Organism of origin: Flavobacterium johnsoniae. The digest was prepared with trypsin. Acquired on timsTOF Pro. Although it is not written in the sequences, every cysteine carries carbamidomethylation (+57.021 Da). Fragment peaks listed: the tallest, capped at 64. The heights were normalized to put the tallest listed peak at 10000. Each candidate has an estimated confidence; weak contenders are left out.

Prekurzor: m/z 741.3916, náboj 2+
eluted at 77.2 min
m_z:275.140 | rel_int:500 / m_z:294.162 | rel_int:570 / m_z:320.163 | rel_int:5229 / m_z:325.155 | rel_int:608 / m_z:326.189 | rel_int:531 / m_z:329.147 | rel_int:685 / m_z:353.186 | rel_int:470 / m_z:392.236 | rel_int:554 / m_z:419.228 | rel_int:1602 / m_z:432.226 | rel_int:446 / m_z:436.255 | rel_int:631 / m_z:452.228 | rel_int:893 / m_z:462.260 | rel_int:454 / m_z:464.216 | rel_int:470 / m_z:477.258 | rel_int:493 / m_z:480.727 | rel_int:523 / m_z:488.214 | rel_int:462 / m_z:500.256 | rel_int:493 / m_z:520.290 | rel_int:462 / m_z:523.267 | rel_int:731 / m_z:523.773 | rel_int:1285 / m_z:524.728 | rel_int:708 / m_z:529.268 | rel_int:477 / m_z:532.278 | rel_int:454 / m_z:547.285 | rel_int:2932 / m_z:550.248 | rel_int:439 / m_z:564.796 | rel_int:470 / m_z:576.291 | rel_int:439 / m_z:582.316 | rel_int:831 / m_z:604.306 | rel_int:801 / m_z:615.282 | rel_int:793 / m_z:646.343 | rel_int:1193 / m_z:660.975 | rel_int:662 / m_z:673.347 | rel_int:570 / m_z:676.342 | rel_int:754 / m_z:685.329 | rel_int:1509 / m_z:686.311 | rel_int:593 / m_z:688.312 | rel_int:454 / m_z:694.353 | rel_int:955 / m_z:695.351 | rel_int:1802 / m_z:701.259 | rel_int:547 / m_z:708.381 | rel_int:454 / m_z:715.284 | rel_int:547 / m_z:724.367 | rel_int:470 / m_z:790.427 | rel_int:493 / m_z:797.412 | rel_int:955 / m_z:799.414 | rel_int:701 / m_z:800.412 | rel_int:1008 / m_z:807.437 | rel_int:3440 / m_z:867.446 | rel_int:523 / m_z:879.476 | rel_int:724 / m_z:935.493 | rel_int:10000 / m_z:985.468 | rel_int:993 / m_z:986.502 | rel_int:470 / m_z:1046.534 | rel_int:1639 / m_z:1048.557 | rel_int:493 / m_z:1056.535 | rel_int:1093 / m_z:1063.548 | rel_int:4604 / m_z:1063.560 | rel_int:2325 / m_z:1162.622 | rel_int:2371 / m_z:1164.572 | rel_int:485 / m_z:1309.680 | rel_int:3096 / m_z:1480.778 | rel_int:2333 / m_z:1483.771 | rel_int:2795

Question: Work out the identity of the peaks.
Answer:
y6: 694.353
y7 +I: 807.437
y9 +GA: 935.493
y10 +Q: 1063.548
y10(2+): 532.278
y11 +V: 1162.622
y12 +F: 1309.680
b3 +TAF: 320.163
b4 +V: 419.228
b5 +Q: 547.285
b6 +G: 604.306
y6-18: 676.342
y10-17: 1046.534
y10-18(2+): 523.267
y10-17(2+): 523.773
y12-18(2+): 646.343
b5-18: 529.268
b10-17: 986.502
internal FVQG: 432.226

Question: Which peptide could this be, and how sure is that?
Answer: TAFVQGAISQQGFK (secure, 99%)

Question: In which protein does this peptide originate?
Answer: TonB-dependent receptor (BKM63_04855, A0A1J7BY14), residues 596 to 609 (not unique: other genes encoding it, 1).

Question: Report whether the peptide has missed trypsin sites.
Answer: Zero.

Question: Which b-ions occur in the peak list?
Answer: b3, b4, b5 and b6.

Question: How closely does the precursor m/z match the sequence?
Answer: The mass error is +0.8 ppm, as the calculated m/z is 741.3910.